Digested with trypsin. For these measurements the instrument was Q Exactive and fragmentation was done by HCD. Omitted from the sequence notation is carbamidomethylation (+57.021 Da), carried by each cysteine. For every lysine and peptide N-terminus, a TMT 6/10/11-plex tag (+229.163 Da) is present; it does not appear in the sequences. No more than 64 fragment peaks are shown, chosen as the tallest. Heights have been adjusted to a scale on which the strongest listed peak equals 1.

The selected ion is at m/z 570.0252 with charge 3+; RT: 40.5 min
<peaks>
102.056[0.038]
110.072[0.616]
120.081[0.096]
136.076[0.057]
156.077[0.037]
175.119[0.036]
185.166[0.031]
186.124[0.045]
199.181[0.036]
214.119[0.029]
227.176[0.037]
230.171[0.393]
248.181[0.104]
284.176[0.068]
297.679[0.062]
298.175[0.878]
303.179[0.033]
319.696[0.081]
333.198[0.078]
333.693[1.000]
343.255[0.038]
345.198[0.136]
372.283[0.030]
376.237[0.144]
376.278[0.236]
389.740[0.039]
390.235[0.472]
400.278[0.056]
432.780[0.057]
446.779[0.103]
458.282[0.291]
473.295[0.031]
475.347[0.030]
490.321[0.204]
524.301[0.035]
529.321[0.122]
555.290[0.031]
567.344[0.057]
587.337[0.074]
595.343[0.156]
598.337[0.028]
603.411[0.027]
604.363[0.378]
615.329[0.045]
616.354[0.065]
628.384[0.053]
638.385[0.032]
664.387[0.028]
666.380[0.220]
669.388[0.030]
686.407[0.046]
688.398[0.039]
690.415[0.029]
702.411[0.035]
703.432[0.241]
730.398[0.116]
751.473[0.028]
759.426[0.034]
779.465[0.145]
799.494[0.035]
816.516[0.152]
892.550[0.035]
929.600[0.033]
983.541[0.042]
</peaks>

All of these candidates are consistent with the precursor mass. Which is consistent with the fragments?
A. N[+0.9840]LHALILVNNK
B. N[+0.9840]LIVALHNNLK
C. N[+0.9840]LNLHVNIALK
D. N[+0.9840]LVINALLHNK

Option A: N[+0.9840]LHALILVNNK. b and y ion matches: 16 for A, 4 for B, 3 for C and 4 for D.

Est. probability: 0.99
Fragment annotation: {"110.072": "H immonium", "186.124": "internal VN-CO", "199.181": "internal LI-CO", "214.119": "internal VN", "227.176": "internal LI", "230.171": "whole tag", "298.175": "b3++", "333.693": "b4++", "345.198": "b1", "376.278": "y1", "390.235": "b5++", "446.779": "b6++", "458.282": "b2", "473.295": "y2-NH3", "490.321": "y2", "567.344": "a3", "587.337": "y3-NH3", "595.343": "b3", "604.363": "y3", "638.385": "a4", "666.380": "b4", "686.407": "y4-NH3", "703.432": "y4", "751.473": "a5", "779.465": "b5", "799.494": "y5-NH3", "816.516": "y5", "892.550": "b6", "929.600": "y6"}